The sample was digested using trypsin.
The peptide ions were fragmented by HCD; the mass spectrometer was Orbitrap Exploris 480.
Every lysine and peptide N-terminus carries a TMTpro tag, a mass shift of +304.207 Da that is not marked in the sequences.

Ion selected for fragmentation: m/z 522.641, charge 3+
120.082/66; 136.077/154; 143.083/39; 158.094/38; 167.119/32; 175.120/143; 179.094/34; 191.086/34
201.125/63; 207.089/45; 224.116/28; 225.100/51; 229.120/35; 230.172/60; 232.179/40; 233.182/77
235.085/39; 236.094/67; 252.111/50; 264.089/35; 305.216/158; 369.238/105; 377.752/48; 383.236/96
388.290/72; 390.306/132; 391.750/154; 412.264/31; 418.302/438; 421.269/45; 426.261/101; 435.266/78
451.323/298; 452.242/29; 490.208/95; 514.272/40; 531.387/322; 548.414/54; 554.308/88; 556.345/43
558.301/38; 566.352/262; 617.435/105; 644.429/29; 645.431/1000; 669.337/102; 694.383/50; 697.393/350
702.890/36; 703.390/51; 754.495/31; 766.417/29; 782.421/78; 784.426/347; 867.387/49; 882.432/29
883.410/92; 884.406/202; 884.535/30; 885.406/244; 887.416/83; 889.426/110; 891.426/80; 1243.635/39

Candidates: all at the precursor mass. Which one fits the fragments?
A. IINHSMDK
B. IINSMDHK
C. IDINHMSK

Answer: A
Matched b and y fragment ions: 10 for A, 5 for B and 3 for C.

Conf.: firm
Assignments: {"y1 +K": 451.323, "y2 +D": 566.352, "y3 +M": 697.393, "y4 +S": 784.426, "b1 +I": 418.302, "b2 +I": 531.387, "b3 +N": 645.431, "b4²⁺ +H": 391.750, "b5²⁺ +S": 435.266, "b7²⁺ +MD": 558.301, "y4-H2O": 766.417, "y5-H2O²⁺": 452.242, "b4-NH3²⁺": 383.236, "b5-H2O²⁺": 426.261, "a1": 390.306, "a3": 617.435, "internal-HS-H2O": 207.089, "internal-NH-CO": 224.116, "internal-HS": 225.100, "internal-NH": 252.111, "cleaved tag": 305.216}